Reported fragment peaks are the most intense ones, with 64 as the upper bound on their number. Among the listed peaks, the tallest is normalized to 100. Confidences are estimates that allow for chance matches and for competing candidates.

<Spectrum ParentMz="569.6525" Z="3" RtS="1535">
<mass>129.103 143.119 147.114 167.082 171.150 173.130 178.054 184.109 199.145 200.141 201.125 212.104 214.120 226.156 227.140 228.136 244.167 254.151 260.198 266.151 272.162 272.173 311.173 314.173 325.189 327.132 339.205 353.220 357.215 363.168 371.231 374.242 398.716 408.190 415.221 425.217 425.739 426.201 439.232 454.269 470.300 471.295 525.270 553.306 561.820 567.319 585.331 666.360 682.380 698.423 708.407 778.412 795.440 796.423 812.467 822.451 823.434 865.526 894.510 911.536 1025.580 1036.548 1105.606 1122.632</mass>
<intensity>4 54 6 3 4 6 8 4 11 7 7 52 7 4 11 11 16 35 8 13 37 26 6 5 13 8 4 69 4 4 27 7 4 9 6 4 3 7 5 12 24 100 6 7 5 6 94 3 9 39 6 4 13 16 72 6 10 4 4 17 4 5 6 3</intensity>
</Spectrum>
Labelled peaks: y1 +K at 147.114, y2 +L at 260.198, y3 +N at 374.242, y4 +P at 471.295, y6 +LN at 698.423, y7 +N at 812.467, y8 +V at 911.536, y9 +N at 1025.580, y10²⁺ +P at 561.820, b2 +(+57.02)-IT at 272.162, b3 +V at 371.231, b4 +V at 470.300, b5 +D at 585.331, b6 +P at 682.380, b7 +N at 796.423, y1-H2O at 129.103, y3-NH3 at 357.215, y4-NH3 at 454.269, y7-NH3 at 795.440, y8-NH3 at 894.510, y10-NH3²⁺ at 553.306, b2-H2O at 254.151, b3-H2O at 353.220, b5-H2O at 567.319, b7-H2O at 778.412, a1 at 143.119, a2 at 244.167, VV-CO internal at 171.150, TV-CO internal at 173.130, PN-CO internal at 184.109, VV internal at 199.145, NL-CO internal at 200.141, TV internal at 201.125, PN internal at 212.104, NV internal at 214.120, NL internal at 228.136, PNV internal at 311.173, VVD internal at 314.173, LNP internal at 325.189, DPN internal at 327.132, TVVD internal at 415.221, PNVN internal at 425.217, VDPN internal at 426.201, NLNP internal at 439.232
Interpretation: (+57.02)-ITVVDPNVNLNPNLK (moderate)

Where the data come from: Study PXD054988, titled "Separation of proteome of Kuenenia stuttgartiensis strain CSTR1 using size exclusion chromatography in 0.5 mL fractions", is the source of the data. This sample is of Candidatus Kuenenia stuttgartensis origin. Sample conditions: run type: fraction series; strain: CSTR1; material: cell extract; extract: size exclusion fraction F4 (0.5 mL); fraction: F4. The protease here was trypsin. Acquisition: HCD on Orbitrap Fusion.